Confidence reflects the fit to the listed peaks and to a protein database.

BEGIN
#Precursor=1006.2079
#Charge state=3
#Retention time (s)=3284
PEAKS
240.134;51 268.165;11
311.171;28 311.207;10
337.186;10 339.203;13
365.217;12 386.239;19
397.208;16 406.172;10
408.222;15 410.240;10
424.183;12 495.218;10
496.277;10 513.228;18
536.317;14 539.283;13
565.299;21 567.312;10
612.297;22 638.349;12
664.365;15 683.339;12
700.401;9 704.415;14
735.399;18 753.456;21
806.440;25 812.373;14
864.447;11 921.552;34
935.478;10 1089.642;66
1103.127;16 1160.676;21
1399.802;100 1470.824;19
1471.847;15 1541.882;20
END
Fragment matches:
ion	m/z
int. APA	240.134
int. APV	268.165
int. APAA	311.171
int. APAP	337.186
int. PAAV	339.203
int. PAPV	365.217
y4	386.239
int. VAEP	397.208
int. PAAAP	408.222
int. PAAVA	410.240
b5-H2O	424.183
b6-H2O	495.218
int. PVAEV	496.277
b6	513.228
int. PAPAAK	536.317
int. PAAVAE	539.283
int. PAPVAE	565.299
int. PVAEVA	567.312
b7	612.297
b8	683.339
y16²⁺	700.401
y8	753.456
b9	812.373
y10	921.552
y12	1089.642
y25²⁺	1103.127
y13	1160.676
y16	1399.802
y17	1470.824
y18	1541.882
Ranking:
1) SDAPAAVAEPAPVAEVAAPAAAPAPAPAAKPAAK [highly likely, 90%]
Mods: none; Molecular formula: C135H218N36O42; Monoisotopic mass: 3015.6029 Da; Error: -0.4 ppm; Share of listed intensity explained: 82%; Cleavages seen: 12 of 33; Order taken from the database: S1-A6, P10-V16, P19-A21, P23-A24, P25-A26, P27-K30, P31-K34

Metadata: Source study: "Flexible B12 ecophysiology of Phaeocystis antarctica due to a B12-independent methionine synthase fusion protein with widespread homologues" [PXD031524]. Taxon: Phaeocystis antarctica. Proteins were cut into peptides with trypsin. Instrument for these spectra: Q Exactive.